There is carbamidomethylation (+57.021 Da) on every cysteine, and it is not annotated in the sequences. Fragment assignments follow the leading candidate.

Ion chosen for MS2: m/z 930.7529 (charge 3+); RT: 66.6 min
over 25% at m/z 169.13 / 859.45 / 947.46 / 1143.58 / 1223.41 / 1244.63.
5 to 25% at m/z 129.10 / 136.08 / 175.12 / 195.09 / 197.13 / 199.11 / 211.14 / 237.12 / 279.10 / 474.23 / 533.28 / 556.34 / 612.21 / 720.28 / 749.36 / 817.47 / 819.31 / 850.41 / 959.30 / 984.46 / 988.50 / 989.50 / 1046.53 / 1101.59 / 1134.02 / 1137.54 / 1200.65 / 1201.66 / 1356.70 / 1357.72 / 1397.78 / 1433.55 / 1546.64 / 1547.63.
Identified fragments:
  175.12 y1
  533.28 y4
  749.36 y6
  850.41 y7
  947.46 y8
  474.23 y8 2+
  1046.53 y9
  1143.58 y10
  1244.63 y11
  819.31 b7
  1223.41 b10
  612.21 b10 2+
  1433.55 b12
  1546.64 b13
  237.12 a2
  169.13 internal PV-CO
  197.13 internal PV
  199.11 internal TP
  211.14 internal PL
  136.08 immonium Y
  1547.63 b13 iso1
Proposed peptide: TYCDAHACEDPLITPVPTSENPFR, probability 90%
Mods: only the fixed ones
Calculated monoisotopic mass: 2789.2425 Da
Mass error: -2.0 ppm
Bonds covered: 11 of 23
Measured neutral mass: 2789.237 Da

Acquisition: Organism: Homo sapiens. Experimental condition: clinical group: histologically normal; time: adult; material: frontal cortex; extract: basic reversed-phase peptide fractionation; method: basic reversed-phase fractionation, LTQ Orbitrap Elite; fraction: 06. The spectra were recorded with HCD fragmentation.